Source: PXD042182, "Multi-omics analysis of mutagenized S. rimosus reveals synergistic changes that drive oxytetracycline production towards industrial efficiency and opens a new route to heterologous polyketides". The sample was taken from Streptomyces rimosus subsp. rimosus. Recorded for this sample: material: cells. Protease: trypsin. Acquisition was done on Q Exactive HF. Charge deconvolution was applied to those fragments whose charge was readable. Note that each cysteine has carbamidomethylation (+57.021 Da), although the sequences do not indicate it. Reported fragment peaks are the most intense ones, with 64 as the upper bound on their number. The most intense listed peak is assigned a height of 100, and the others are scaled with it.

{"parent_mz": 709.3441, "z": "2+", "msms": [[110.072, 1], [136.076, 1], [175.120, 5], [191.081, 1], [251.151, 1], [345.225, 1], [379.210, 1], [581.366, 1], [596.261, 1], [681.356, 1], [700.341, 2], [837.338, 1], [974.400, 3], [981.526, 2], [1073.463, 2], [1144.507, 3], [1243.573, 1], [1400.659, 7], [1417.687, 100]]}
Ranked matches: {"YGSERDEHVAVR": 0.99}
PTMs: none
Monoisotopic mass: 1416.6746 Da
Matched intensity: 90%
Bonds covered: 6 of 11
Taxon: Streptomyces rimosus
Residues the ladder does not order: Y1-E4, R5-E7
Identified fragments: 1417.69 [precursor], 175.12 [y1], 1144.51 [b10], 974.40 [b8], 981.53 [y8], 700.34 [precursor-H2O(2+)], 1073.46 [b9], 110.07 [immonium H], 1243.57 [b11], 136.08 [immonium Y], 837.34 [b7], 345.23 [y3]